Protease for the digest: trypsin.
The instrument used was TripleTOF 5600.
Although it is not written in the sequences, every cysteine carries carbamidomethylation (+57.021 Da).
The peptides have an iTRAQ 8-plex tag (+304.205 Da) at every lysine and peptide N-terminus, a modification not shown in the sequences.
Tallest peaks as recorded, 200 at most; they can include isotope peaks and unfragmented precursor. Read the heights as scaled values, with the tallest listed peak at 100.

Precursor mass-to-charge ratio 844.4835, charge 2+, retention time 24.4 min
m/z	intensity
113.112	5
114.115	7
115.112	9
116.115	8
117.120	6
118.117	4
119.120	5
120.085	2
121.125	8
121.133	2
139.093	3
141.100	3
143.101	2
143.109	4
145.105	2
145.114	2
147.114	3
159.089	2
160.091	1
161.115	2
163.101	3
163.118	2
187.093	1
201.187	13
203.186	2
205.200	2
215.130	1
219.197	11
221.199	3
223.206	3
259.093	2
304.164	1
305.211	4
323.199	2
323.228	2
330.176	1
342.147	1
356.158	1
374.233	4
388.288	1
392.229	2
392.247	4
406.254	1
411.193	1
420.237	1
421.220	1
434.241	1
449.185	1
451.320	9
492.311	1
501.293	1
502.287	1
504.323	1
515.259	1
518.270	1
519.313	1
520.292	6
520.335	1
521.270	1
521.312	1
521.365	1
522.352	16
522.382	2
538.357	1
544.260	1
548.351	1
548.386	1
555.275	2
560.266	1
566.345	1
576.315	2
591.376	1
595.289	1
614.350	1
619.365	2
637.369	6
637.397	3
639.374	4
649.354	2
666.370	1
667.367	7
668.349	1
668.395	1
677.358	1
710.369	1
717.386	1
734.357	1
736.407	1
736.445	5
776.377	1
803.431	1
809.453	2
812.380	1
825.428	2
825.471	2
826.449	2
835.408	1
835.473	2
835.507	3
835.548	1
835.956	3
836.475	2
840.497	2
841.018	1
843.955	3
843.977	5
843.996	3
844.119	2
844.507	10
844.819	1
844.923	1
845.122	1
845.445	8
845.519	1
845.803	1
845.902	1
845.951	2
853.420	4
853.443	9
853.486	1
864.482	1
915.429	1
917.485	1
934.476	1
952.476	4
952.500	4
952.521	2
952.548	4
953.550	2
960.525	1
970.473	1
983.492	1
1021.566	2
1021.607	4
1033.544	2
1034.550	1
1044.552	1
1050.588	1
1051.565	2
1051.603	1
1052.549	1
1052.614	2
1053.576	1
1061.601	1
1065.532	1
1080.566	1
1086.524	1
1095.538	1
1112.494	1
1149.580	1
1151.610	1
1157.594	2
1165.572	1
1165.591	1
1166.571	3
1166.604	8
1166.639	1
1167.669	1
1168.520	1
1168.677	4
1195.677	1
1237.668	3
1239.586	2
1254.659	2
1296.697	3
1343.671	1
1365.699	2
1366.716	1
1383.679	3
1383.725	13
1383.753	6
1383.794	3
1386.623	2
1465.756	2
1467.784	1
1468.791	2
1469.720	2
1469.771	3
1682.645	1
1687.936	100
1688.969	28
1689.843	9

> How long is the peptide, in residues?
9 residues long.

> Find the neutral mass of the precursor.
Applying (m/z − 1.00728) × 2 yields 1686.952 Da.

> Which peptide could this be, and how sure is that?
SQFWVVDAK [almost certain, 99%]

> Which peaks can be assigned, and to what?
522.352  y2
451.320  y1
853.443  b4
115.112  tag reporter
116.115  tag reporter
1166.604  b7
667.367  b3
114.115  tag reporter
117.120  tag reporter
113.112  tag reporter
119.120  tag reporter
736.445  y4
305.211  cleaved tag
392.247  b1
118.117  tag reporter
639.374  a3
1021.607  y6
1168.677  y7
835.507  y5
835.956  precursor-NH3²⁺
1237.668  b8
952.521  b5
649.354  b3-H2O
159.089  imm(W)
576.315  y7-NH3²⁺
619.365  y3-H2O
835.473  precursor-H2O²⁺
1051.603  b6
492.311  a2
502.287  b2-H2O
1149.580  b7-NH3

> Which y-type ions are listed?
y1, y2, y4, y5, y6 and y7.